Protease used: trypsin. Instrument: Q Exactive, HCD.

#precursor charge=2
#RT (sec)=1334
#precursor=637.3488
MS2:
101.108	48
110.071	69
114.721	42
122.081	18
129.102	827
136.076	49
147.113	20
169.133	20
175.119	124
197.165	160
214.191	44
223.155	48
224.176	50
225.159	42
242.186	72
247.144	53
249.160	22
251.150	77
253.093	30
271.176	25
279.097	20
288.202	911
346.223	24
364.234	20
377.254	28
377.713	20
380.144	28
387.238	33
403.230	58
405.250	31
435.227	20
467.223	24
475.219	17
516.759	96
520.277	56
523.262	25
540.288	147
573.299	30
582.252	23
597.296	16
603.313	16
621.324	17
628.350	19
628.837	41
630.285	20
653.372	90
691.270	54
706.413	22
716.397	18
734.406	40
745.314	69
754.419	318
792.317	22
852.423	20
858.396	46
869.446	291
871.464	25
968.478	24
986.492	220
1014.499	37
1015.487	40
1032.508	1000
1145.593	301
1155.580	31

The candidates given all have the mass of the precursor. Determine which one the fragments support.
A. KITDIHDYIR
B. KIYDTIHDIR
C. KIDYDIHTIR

B = KIYDTIHDIR.

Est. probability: 0.99
Identified fragments: 1032.508 [y8], 288.202 [y2], 754.419 [y6], 1145.593 [y9], 869.446 [y7], 986.492 [b8], 540.288 [y4], 175.119 [y1], 516.759 [y8²⁺], 653.372 [y5], 251.150 [int. IH], 242.186 [b2], 110.071 [Imm-H], 403.230 [y3], 520.277 [b4], 224.176 [b2-H2O], 136.076 [Imm-Y], 101.108 [a1], 223.155 [int. IH-CO], 214.191 [a2], 225.159 [b2-NH3], 628.837 [precursor-NH3²⁺], 1015.487 [y8-NH3], 734.406 [b6], 1014.499 [y8-H2O], 387.238 [b3-H2O], 405.250 [b3], 573.299 [y9²⁺], 253.093 [int. HD], 380.144 [int. YDT], 377.254 [a3], 523.262 [y4-NH3], 271.176 [y2-NH3], 871.464 [b7], 968.478 [b8-H2O], 467.223 [int. DTIH], 706.413 [a6], 852.423 [y7-NH3], 435.227 [y7²⁺], 377.713 [y6²⁺], 279.097 [int. YD], 716.397 [b6-H2O], 621.324 [b5], 603.313 [b5-H2O]